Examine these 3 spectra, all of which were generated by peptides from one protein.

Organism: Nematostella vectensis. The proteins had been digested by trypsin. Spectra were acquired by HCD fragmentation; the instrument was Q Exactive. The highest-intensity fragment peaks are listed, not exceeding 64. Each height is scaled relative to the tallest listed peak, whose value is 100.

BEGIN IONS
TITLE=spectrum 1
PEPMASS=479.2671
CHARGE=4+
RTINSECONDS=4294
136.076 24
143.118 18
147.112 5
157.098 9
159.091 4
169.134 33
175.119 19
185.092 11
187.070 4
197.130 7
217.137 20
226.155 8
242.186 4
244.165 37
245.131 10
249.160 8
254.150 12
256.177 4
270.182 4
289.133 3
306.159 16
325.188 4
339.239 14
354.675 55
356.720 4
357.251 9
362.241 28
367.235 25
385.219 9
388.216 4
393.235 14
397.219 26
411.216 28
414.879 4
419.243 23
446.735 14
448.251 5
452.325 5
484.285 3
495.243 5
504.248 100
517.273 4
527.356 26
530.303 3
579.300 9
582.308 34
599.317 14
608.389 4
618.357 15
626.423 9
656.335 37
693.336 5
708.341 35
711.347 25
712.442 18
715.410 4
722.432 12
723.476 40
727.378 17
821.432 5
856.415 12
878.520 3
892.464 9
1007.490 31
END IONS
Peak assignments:
ion	m/z
b9^2+	504.25
b6^2+	354.68
y7	723.48
y2	244.17
b6	708.34
internal PV-CO	169.13
b9	1007.49
b7^2+	411.22
y7^2+	362.24
y5	527.36
internal PVGL	367.24
b8^2+	446.74
b3	393.24
y3-H2O	339.24
internal PVG	254.15
internal PS	185.09
y6	626.42
y3	357.25
b8	892.46
internal VG	157.10
b5	579.30
y2-H2O	226.16
internal PV	197.13
y1	147.11
y4-H2O	452.33
b7	821.43
b9-H2O^2+	495.24
internal GE	187.07
b2	256.18
internal VGL	270.18
Call: RVHGEEIADPSPVGLLPK
Reliability: very strong
Other possibilities: -
Likely also present: RVEVDGAEYLMR, charge 3, m/z 479.91; its peaks: y1 175.12, y2 306.16, b3 385.22, y3 419.24, b4 484.29, y4 582.31, b5 599.32, b6 656.34, y5 711.35, b7 727.38, b8 856.42

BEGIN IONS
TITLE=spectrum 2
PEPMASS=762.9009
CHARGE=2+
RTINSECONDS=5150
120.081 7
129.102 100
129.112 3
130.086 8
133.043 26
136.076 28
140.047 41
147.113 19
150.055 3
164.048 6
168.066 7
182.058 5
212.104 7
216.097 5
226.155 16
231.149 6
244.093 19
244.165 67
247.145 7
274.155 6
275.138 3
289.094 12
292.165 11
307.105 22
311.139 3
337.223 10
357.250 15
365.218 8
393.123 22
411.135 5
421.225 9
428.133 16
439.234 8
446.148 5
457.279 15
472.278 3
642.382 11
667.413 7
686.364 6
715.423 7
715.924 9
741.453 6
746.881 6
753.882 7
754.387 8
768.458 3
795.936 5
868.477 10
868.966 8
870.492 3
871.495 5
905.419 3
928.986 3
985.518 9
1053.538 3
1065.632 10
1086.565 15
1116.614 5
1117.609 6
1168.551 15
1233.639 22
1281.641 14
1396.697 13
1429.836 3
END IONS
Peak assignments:
ion	m/z
y1-H2O	129.10
y2	244.17
Y immonium	136.08
y11	1233.64
y1	147.11
y2-H2O	226.16
y10	1086.57
y3	357.25
b10	1168.55
b11	1281.64
y12	1396.70
y6	642.38
b2	292.17
b3-H2O	421.23
y9	985.52
b3	439.23
p-NH3^2+	754.39
y1-NH3	130.09
F immonium	120.08
b2-H2O	274.16
y7	741.45
y4	472.28
b2-NH3	275.14
y8	870.49
internal YF	311.14
Call: KYFTDEVGIDLPK
Reliability: very strong
Other possibilities: -

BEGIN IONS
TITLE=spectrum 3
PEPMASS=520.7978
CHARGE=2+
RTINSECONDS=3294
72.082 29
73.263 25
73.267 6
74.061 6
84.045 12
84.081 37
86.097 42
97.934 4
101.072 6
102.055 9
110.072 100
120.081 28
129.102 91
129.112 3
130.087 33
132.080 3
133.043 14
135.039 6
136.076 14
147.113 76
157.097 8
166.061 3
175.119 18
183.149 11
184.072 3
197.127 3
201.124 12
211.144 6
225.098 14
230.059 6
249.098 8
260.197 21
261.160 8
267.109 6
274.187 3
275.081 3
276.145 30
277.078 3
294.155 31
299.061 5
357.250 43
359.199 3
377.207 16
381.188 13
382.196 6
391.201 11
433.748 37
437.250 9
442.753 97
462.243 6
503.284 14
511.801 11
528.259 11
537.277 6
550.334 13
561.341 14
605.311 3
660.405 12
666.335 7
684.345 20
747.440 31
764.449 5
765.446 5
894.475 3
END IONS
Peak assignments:
ion	m/z
H immonium	110.07
y8^2+	442.75
a2	129.10
y1	147.11
y3	357.25
L/I immonium	86.10
K-NH3 immonium	84.08
y8-H2O^2+	433.75
y1-NH3	130.09
b3	294.16
y7	747.44
b3-H2O	276.15
V immonium	72.08
F immonium	120.08
y2	260.20
b7	684.35
internal HS	225.10
y5	561.34
b4	381.19
y6	660.41
internal PL-CO	183.15
b8^2+	391.20
b2	157.10
b7-H2O	666.34
internal PL	211.14
b5-H2O	462.24
b6	537.28
b8-H2O^2+	382.20
b9	894.48
Call: GVHSVGFPLK
Reliability: very strong
Other possibilities: -

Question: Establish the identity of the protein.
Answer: phosphoenolpyruvate carboxykinase (GTP) (NEMVEDRAFT_v1g166166, A7S416).

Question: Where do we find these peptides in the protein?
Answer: GVHSVGFPLK (184-193), RVHGEEIADPSPVGLLPK (535-552), KYFTDEVGIDLPK (590-602).

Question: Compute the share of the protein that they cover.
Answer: Covered: 41 of 619 residues = 7%.